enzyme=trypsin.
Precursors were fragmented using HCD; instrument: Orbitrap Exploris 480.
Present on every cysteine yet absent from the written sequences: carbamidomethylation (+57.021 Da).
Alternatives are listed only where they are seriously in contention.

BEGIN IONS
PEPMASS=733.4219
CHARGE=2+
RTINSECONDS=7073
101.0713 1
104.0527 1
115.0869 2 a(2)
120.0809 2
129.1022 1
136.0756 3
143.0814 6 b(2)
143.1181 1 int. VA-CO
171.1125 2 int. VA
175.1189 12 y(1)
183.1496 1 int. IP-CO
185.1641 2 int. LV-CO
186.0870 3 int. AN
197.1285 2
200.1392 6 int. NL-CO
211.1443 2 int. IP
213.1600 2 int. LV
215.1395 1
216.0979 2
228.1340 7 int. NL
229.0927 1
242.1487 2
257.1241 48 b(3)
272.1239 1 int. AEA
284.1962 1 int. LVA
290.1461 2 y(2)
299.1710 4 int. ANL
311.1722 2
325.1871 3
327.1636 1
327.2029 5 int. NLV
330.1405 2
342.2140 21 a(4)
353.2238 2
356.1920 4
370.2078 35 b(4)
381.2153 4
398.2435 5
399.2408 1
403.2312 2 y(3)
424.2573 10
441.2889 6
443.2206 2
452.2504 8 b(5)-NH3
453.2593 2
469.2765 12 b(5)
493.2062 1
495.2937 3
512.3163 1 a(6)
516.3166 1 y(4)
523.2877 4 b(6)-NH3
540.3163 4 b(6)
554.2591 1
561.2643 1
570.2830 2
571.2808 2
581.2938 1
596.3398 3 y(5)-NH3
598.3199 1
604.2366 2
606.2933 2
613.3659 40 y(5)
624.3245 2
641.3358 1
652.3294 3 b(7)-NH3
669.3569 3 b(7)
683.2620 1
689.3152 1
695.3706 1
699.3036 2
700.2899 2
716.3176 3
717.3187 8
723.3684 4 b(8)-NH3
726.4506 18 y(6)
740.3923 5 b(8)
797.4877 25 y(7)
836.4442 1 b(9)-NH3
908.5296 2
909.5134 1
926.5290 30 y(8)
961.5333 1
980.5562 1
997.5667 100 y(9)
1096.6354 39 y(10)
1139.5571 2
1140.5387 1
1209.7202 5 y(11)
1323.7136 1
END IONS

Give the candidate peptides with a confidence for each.
AANLVAEAIPLLDR
Estimated probability: 0.99
Runners-up: -